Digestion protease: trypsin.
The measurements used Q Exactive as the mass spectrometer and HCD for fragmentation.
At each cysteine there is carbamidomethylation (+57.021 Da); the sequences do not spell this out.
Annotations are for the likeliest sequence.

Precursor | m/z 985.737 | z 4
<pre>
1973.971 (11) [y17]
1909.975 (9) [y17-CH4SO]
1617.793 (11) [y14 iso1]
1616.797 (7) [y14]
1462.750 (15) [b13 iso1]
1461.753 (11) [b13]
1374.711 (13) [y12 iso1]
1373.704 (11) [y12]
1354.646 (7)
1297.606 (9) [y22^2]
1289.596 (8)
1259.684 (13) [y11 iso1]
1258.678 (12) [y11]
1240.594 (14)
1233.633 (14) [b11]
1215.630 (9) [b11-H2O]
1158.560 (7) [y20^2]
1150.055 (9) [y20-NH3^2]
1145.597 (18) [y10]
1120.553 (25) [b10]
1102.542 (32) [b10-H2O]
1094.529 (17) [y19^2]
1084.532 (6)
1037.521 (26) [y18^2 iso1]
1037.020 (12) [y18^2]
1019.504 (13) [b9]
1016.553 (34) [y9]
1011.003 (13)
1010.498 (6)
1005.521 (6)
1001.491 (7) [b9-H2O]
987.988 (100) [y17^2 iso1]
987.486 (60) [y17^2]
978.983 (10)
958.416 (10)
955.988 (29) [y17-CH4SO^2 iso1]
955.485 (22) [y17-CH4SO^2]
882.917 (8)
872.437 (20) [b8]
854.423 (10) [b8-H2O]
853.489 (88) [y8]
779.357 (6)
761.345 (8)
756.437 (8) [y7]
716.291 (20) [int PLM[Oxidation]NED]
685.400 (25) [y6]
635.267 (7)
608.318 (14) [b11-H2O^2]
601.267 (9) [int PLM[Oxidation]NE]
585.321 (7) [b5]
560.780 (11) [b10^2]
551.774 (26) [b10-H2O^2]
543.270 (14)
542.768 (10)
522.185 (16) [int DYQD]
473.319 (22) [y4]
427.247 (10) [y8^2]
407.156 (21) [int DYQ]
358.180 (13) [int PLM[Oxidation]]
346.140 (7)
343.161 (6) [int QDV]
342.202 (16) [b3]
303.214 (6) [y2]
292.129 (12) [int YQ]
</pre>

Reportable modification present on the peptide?
Yes. The peptide carries the following: oxidation on M20.

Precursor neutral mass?
M = (m/z − 1.00728) × 4 = 3938.919 Da.

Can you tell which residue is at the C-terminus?
The residue is arginine (R).

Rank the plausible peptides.
1. EIVKDTADFTLLDYQDVPLM[Oxidation]NEDIEYPAPDAVKR, probability 99%

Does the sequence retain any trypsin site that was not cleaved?
After K4 and K33; 2 in total.

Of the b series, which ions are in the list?
b3, b5, b8, b9, b10, b11 and b13.